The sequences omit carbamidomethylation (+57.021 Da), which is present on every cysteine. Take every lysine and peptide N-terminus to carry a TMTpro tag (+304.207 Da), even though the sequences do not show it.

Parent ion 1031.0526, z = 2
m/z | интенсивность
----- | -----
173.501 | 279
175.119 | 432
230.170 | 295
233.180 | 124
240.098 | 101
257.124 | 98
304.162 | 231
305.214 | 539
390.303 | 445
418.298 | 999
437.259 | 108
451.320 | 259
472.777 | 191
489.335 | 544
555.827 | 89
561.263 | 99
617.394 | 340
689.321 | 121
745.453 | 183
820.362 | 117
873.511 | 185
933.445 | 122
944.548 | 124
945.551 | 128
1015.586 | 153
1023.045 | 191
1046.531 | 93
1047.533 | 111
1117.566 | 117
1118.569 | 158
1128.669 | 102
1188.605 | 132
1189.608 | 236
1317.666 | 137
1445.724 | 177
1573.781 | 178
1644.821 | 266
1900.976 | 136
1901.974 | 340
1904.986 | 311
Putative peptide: LAQQQAALLMQQEER (99%)
Modified residues: only the fixed ones
Elemental formula: C81[13C]7H150N24[15N]2O28S
Calculated monoisotopic mass: 2060.1009 Da
Cleavages seen: 13 of 14
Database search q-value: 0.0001
Source protein: Splicing factor 3b, subunit 2 (Predicted), isoform CRA_a (Sf3b2, A6HZ38)
Position in protein: 149-163
Order taken from the database: Q12-E13
Labelled peaks: y1 175.119, y2 304.162, y4 561.263, y5 689.321, y6 820.362, y7 933.445, y8 1046.531, y9 1117.566, y10 1188.605, b1 418.298, b2 489.335, b3 617.394, b4 745.453, b5 873.511, b6 944.548, b7 1015.586, b8 1128.669, a1 390.303, int. QQ 257.124, tag ion 305.214, b6 M+1 945.551, y8 M+1 1047.533, y9 M+1 1118.569

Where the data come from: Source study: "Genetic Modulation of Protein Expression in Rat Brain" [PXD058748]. The sample originates from Rattus norvegicus. Sample conditions: material: whole brain. Cleavage enzyme: trypsin. Acquired on Orbitrap Fusion with HCD.